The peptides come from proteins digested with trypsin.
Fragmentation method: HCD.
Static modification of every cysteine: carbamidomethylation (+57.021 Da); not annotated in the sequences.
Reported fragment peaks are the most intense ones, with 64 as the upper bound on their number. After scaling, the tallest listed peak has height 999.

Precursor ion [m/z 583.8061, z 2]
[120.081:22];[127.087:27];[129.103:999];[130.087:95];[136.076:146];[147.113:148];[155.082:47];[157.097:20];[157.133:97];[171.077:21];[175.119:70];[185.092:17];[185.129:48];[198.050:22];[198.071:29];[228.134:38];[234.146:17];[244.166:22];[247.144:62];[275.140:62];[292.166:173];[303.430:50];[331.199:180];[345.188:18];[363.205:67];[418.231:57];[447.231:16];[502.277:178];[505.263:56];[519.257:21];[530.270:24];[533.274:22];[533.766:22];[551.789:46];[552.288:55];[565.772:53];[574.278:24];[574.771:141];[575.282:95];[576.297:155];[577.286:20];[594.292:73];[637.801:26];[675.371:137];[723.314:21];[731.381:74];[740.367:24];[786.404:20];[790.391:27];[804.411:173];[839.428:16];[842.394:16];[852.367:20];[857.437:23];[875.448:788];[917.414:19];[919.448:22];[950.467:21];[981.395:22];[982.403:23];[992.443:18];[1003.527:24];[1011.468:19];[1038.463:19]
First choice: YKAEVASSPSK (firm, 99%)
PTMs: none | Molecular formula: C51H83N13O18 | Theoretical neutral mass: 1165.5979 Da | Mass error: -0.2 ppm | Matched intensity: 71% | Observed mass: 1165.598 Da | Order taken from the database: none
Annotation: 129.10 y1-H2O+, 130.09 y1-NH3+, 136.08 imm Y, 147.11 y1+, 157.10 int SP-CO, 185.09 int SP, 234.15 y2+, 275.14 b2-NH3+, 292.17 b2+, 331.20 y3+, 345.19 b3-H2O+, 363.21 b3+, 418.23 y4+, 502.28 y10++, 505.26 y5+, 576.30 y6+, 675.37 y7+, 731.38 b7-H2O+, 786.40 y8-H2O+, 804.41 y8+, 857.44 y9-H2O+, 875.45 y9+